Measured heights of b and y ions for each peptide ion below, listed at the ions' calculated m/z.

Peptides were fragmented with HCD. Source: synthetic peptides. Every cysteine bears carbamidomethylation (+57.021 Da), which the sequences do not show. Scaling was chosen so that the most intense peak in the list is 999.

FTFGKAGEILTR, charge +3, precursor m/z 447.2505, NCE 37
- 175.119   394 y1
- 249.123   107 b2
- 276.167   75 y2
- 389.251   184 y3
- 444.269   56 y8++
- 472.780   107 y9++
- 502.335   219 y4
- 631.377   64 y5
- 688.399   600 y6
- 759.436   999 y7
- 887.531   93 y8
- 944.552   299 y9

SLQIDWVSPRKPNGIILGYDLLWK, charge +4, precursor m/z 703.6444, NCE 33
- 147.113   85 y1
- 201.123   412 b2
- 329.182   136 b3
- 333.192   213 y2
- 419.229   45 y6++
- 446.276   47 y3
- 559.360   83 y4
- 602.340   33 b16+++
- 674.387   103 y5
- 690.402   41 y18+++
- 704.391   999 b12++
- 752.428   77 y19+++
- 790.770   99 y20+++
- 828.465   164 y21+++
- 837.451   91 y6
- 871.151   107 y22+++
- 894.472   325 y7
- 942.049   84 y16++
- 985.565   137 y17++
- 1007.556   233 y8
- 1035.099   120 y18++
- 1120.640   126 y9
- 1185.652   140 y20++

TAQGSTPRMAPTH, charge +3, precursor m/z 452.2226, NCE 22
- 129.066   2 y2++
- 156.077   118 y1
- 173.092   293 b2
- 257.124   11 y2
- 301.151   33 b3
- 354.177   51 y3
- 405.208   82 y7++
- 425.214   5 y4
- 455.732   28 y8++
- 499.248   52 y9++
- 527.759   677 y10++
- 591.788   999 y11++
- 627.306   149 y12++
- 809.409   15 y7
- 910.456   4 y8
- 997.488   5 y9

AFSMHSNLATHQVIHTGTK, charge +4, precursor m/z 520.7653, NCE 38
- 147.113   504 y1
- 219.113   250 b2
- 248.160   250 y2
- 305.182   460 y3
- 306.145   78 b3
- 406.230   999 y4
- 510.783   274 y9++
- 543.289   705 y5
- 548.625   157 y15+++
- 561.307   190 y10++
- 596.825   69 y11++
- 621.316   57 y17+++
- 656.373   416 y6
- 663.306   49 b12++
- 710.389   51 y13++
- 753.905   213 y14++
- 755.441   589 y7
- 822.434   223 y15++
- 883.500   464 y8
- 888.403   77 b8
- 1020.559   145 y9
- 1121.606   63 y10
- 1192.643   131 y11

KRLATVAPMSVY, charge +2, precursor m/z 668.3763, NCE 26
- 182.081   355 y1
- 281.150   186 y2
- 285.203   21 b2
- 368.182   45 y3
- 370.742   20 b7++
- 398.287   13 b3
- 419.269   108 b8++
- 469.325   32 b4
- 484.789   165 b9++
- 528.305   726 b10++
- 570.372   32 b5
- 577.839   999 b11++
- 596.275   600 y5
- 667.312   116 y6
- 669.441   226 b6
- 740.478   862 b7
- 837.531   41 b8
- 968.571   261 b9
- 1055.603   230 b10

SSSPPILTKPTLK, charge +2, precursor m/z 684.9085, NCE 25
- 147.113   17 y1
- 175.071   8 b2
- 260.197   6 y2
- 262.103   9 b3
- 359.156   12 b4
- 361.245   2 y3
- 456.209   6 b5
- 457.308   2 y8++
- 458.297   39 y4
- 505.834   33 y9++
- 554.360   999 y10++
- 569.293   22 b6
- 586.392   20 y5
- 597.876   224 y11++
- 641.392   15 y12++
- 682.377   24 b7
- 687.440   58 y6
- 783.425   10 b8
- 800.524   50 y7
- 911.520   3 b9
- 913.608   15 y8
- 1010.661   102 y9
- 1107.714   41 y10
- 1109.620   2 b11
- 1194.746   8 y11
- 1222.704   9 b12

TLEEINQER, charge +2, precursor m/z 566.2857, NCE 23
- 175.119   97 y1
- 215.139   729 b2
- 304.162   88 y2
- 344.182   205 b3
- 432.220   85 y3
- 459.220   257 y7++
- 473.224   184 b4
- 515.762   116 y8++
- 546.263   541 y4
- 586.308   98 b5
- 659.347   295 y5
- 788.390   385 y6
- 917.432   999 y7

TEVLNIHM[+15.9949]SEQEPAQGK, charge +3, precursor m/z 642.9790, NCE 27
- 147.113   128 y1
- 204.134   107 y2
- 231.098   999 b2
- 315.166   25 y6++
- 330.166   270 b3
- 332.193   43 y3
- 443.250   32 b4
- 500.283   367 y5
- 557.293   36 b5
- 629.280   345 y11++
- 685.822   100 y12++
- 714.327   41 b12++
- 742.844   316 y13++
- 757.384   72 y7
- 799.386   627 y14++
- 848.920   979 y15++
- 886.427   53 y8
- 913.441   113 y16++
- 973.458   68 y9
- 1120.494   46 y10
- 1170.546   37 b10
- 1257.553   53 y11

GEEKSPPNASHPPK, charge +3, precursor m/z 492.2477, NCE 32
- 187.071   340 b2
- 244.166   130 y2
- 341.218   999 y3
- 363.177   241 b7++
- 424.225   249 y8++
- 472.751   327 y9++
- 531.241   335 b5
- 565.309   135 y5
- 628.294   271 b6
- 636.346   281 y6
- 944.495   181 y9

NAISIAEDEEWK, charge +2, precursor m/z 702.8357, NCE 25
- 147.113   31 y1
- 186.087   371 b2
- 299.171   569 b3
- 333.192   64 y2
- 386.203   118 b4
- 462.235   25 y3
- 499.287   11 b5
- 510.238   11 y8++
- 553.754   12 y9++
- 570.325   22 b6
- 591.277   32 y4
- 610.296   71 y10++
- 706.304   62 y5
- 835.347   157 y6
- 906.384   532 y7
- 1019.468   208 y8
- 1072.479   5 b10
- 1106.500   999 y9
- 1219.584   242 y10
- 1290.621   5 y11

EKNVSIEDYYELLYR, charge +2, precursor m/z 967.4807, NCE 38
- 175.119   357 y1
- 258.145   246 b2
- 338.182   128 y2
- 372.188   520 b3
- 451.266   141 y3
- 471.256   65 b4
- 564.350   342 y4
- 693.393   116 y5
- 856.456   189 y6
- 1019.520   831 y7
- 1134.547   386 y8
- 1263.589   584 y9
- 1376.673   354 y10
- 1463.705   999 y11
- 1562.774   255 y12
- 1676.817   222 y13

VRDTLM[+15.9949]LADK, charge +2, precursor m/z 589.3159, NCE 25
- 147.113   768 y1
- 256.177   115 b2
- 262.140   873 y2
- 333.177   368 y3
- 366.689   311 b6++
- 371.204   178 b3
- 423.231   207 b7++
- 446.261   204 y4
- 458.750   133 b8++
- 516.263   106 b9++
- 585.336   290 b5
- 593.296   114 y5
- 706.380   32 y6
- 732.371   437 b6
- 807.428   123 y7
- 845.455   355 b7
- 916.492   769 b8
- 922.455   230 y8
- 1031.519   999 b9

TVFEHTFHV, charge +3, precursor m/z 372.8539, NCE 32
- 118.086   241 y1
- 201.123   203 b2
- 255.145   999 y2
- 320.664   535 y5++
- 385.185   64 y6++
- 402.214   384 y3
- 458.719   278 y7++
- 477.234   108 b4
- 503.261   341 y4
- 614.293   56 b5
- 640.320   435 y5
- 769.363   186 y6
- 916.431   91 y7

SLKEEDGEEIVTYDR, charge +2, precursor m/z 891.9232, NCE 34
- 175.119   629 y1
- 201.123   249 b2
- 290.146   70 y2
- 453.209   217 y3
- 458.261   363 b4
- 554.257   574 y4
- 587.304   151 b5
- 653.325   350 y5
- 702.330   158 b6
- 766.409   276 y6
- 791.865   487 y13++
- 848.407   53 y14++
- 895.452   328 y7
- 1024.495   131 y8
- 1081.516   999 y9
- 1196.543   480 y10
- 1325.586   693 y11
- 1454.628   530 y12